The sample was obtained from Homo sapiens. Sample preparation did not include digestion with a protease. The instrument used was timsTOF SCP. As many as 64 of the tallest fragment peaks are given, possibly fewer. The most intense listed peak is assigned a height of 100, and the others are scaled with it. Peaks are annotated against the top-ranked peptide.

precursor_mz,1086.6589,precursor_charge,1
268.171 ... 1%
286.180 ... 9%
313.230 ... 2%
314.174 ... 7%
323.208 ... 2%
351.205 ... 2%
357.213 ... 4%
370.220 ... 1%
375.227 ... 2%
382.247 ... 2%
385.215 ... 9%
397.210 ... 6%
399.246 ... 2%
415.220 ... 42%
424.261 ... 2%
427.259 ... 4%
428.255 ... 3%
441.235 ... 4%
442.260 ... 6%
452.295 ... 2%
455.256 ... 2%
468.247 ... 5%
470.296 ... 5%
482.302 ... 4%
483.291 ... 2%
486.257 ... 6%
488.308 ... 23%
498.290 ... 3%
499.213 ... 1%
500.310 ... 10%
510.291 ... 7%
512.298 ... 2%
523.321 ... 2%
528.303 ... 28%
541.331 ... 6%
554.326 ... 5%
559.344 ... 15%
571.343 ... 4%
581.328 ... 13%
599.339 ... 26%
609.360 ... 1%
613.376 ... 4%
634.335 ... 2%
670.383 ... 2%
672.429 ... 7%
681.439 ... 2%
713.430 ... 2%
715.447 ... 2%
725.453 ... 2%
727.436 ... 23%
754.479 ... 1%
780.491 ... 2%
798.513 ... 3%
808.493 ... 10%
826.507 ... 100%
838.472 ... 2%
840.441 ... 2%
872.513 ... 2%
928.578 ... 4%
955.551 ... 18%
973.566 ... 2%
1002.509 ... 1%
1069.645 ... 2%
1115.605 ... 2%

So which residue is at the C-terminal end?
Residue: leucine or isoleucine (L/I).

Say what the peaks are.
y4	488.308
y5 +A	559.344
y6 +I	672.429
y8 +AE	872.513
b3 +TLA	286.180
b4 +E	415.220
b5 +I	528.303
b6 +A	599.339
b7 +K	727.436
b8 +V	826.507
b9 +E	955.551
y4-H2O	470.296
y5-H2O	541.331
b5-H2O	510.291
b6-H2O	581.328
b8-H2O	808.493
a5	500.310
a6	571.343
a8	798.513
internal-LAE	314.174
internal-KVE	357.213
internal-AEIA	385.215
internal-LAEI	427.259
internal-AKVE	428.255
internal-EIAK	442.260

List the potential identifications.
TLAEIAKVEL 0.99

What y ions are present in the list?
y4, y5, y6 and y8.

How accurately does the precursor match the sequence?
m/z calculated: 1086.6405. Resulting error: +16.9 ppm.

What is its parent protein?
Non-POU domain-containing octamer-binding protein (NONO, Q15233), residues 120 to 129.

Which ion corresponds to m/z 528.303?
The peak at m/z 528.303 is the ion b5, which here means the first 5 residues (TLAEI), charge 1+.